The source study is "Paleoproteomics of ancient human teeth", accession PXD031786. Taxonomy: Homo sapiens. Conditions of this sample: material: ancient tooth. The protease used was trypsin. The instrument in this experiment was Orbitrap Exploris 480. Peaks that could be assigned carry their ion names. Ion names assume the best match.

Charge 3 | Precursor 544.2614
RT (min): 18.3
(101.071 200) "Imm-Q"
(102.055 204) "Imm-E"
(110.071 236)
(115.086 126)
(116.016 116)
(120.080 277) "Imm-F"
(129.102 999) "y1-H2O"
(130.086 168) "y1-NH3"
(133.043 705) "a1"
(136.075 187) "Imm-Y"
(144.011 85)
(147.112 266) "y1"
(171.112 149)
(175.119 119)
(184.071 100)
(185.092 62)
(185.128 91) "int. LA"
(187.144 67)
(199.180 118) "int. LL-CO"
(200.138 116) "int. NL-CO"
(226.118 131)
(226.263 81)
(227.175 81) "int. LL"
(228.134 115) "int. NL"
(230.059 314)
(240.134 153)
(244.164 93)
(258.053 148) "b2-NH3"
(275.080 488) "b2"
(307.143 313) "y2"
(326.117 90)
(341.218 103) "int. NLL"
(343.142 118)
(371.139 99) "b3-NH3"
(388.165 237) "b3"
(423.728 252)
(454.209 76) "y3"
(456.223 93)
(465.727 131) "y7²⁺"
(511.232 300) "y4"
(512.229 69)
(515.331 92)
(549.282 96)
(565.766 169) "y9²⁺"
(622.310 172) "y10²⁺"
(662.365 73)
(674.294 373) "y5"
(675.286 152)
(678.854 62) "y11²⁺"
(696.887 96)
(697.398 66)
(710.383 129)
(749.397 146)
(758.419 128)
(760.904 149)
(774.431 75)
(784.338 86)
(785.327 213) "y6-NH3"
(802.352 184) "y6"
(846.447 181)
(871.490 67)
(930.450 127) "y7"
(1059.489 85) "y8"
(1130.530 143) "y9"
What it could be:
* C(+57.02)NLLAEKQYGFC(+57.02)K | 0.99
Modified residues: carbamidomethylation on C1 and carbamidomethylation on C12
Molecular formula: C71H111N19O21S2
Calculated mass: 1629.7643 Da
Mass error: -1.2 ppm
Share of listed intensity explained: 64%
Backbone bonds with an ion: 11 of 12
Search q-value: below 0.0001
Order not fixed by the main ion series: C1-N2